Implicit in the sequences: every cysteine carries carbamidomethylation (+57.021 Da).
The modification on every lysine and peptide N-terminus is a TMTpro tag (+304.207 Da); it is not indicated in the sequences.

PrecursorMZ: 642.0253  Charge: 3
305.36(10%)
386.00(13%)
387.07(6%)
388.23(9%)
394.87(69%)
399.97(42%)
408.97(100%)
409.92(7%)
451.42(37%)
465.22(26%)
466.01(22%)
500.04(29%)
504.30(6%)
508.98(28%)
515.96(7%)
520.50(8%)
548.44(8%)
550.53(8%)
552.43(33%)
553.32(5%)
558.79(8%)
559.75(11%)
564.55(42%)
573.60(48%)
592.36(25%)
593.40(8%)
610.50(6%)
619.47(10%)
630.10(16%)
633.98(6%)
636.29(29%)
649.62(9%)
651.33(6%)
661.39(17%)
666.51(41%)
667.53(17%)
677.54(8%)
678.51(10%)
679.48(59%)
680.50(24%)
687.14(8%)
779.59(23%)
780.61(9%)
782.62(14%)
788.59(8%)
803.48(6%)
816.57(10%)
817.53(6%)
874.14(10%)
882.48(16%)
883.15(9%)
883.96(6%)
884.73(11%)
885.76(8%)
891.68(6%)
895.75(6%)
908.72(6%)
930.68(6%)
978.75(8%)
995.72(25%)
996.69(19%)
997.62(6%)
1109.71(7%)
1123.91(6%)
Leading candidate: GTESHLSELNTK
Match confidence: 99%
Modified residues: only the fixed ones; Monoisotopic mass: 1923.0559 Da; Protein: Golgin subfamily A member 4 (GOLGA4, Q13439); Residues: 1669-1680
Annotated peaks:
305.36(10%) "unassigned"
386.00(13%) "unassigned"
387.07(6%) "unassigned"
388.23(9%) "unassigned"
394.87(69%) "unassigned"
399.97(42%) "unassigned"
408.97(100%) "b5++"
409.92(7%) "unassigned"
451.42(37%) "y1+"
465.22(26%) "b6++"
466.01(22%) "unassigned"
500.04(29%) "b7-H2O++"
504.30(6%) "unassigned"
508.98(28%) "b7++"
515.96(7%) "unassigned"
520.50(8%) "unassigned"
548.44(8%) "unassigned"
550.53(8%) "unassigned"
552.43(33%) "y2+"
553.32(5%) "y2+ isotope"
558.79(8%) "unassigned"
559.75(11%) "unassigned"
564.55(42%) "b8-H2O++ or a3+"
573.60(48%) "b8++"
592.36(25%) "b3+"
593.40(8%) "b3+ isotope"
610.50(6%) "unassigned"
619.47(10%) "unassigned"
630.10(16%) "b9++"
633.98(6%) "unassigned"
636.29(29%) "precursor-H2O+++"
649.62(9%) "unassigned"
651.33(6%) "unassigned"
661.39(17%) "b4-H2O+"
666.51(41%) "y3+"
667.53(17%) "y3+ isotope"
677.54(8%) "unassigned"
678.51(10%) "unassigned"
679.48(59%) "b4+"
680.50(24%) "b4+ isotope"
687.14(8%) "b10++"
779.59(23%) "y4+"
780.61(9%) "y4+ isotope"
782.62(14%) "unassigned"
788.59(8%) "unassigned"
803.48(6%) "unassigned"
816.57(10%) "b5+"
817.53(6%) "b5+ isotope"
874.14(10%) "unassigned"
882.48(16%) "unassigned"
883.15(9%) "unassigned"
883.96(6%) "unassigned"
884.73(11%) "unassigned"
885.76(8%) "unassigned"
891.68(6%) "y5-NH3+"
895.75(6%) "unassigned"
908.72(6%) "y5+"
930.68(6%) "unassigned"
978.75(8%) "unassigned"
995.72(25%) "y6+"
996.69(19%) "y6+ isotope"
997.62(6%) "unassigned"
1109.71(7%) "unassigned"
1123.91(6%) "unassigned"

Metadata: The sample was obtained from Homo sapiens. Dynein immunoprecipitation; on-bead reduction, alkylation, trypsin digestion; TMTpro 18plex labelling, pooled, high-pH reverse-phase fractionation; nanoLC C18 on Orbitrap Eclipse with FAIMS (three compensation voltages), real-time search SPS-MS3 reporter quantification. The digest was prepared with trypsin. Recorded with HCD fragmentation (instrument: Orbitrap Eclipse). Fragment m/z values are accurate only to about 0.5.